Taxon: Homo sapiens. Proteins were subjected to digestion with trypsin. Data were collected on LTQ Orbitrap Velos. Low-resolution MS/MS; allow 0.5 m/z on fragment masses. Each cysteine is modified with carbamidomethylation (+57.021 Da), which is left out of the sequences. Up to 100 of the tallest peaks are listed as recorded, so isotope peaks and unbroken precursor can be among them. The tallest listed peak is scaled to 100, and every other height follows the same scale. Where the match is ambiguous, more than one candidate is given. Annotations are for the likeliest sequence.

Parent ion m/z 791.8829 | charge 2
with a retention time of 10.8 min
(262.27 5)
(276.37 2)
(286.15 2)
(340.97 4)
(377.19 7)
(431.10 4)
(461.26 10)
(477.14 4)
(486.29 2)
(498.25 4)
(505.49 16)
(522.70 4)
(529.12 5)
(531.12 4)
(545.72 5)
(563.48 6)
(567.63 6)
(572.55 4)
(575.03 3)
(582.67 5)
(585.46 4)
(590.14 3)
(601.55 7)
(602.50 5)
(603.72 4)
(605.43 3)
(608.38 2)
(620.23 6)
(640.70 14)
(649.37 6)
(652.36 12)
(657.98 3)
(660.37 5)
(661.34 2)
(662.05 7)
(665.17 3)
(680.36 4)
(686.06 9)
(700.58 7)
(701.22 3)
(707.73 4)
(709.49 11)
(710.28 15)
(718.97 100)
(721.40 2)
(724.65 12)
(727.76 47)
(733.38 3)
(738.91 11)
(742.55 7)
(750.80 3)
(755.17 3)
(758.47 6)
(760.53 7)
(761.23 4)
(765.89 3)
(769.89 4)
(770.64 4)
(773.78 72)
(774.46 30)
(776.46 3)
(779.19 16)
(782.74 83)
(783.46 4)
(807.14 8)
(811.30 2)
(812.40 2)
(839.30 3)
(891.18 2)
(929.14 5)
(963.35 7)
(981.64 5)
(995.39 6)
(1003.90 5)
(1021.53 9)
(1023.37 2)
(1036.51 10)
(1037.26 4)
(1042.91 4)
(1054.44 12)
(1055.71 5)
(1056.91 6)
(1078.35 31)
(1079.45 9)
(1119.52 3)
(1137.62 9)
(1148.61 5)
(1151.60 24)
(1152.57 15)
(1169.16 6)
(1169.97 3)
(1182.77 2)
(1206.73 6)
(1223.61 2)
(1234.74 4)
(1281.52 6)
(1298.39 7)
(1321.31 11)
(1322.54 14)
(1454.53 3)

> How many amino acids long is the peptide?
It contains 12 residues.

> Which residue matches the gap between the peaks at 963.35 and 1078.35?
The gap comes to 115.00. The residue that fits is aspartate (D), residue mass 115.03.

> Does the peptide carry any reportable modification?
No, there is none to report.

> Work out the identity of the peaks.
y3 +DDK 377.19
y4 +K 505.49
y5 +D 620.23
y6 +R 776.46
y8 +YD 1054.44
b2 +VW 286.15
b4 +KD 529.12
b6 +YD 807.14
b7 +R 963.35
b8 +D 1078.35
b10 +KD 1321.31
b11^2 +D 718.97
y8-H2O 1036.51
precursor-H2O^2 782.74
b8 iso1 1079.45

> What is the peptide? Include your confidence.
1. VWKDYDRDKDDK (near certain)

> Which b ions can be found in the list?
b2, b4, b6, b7, b8, b10 and b11.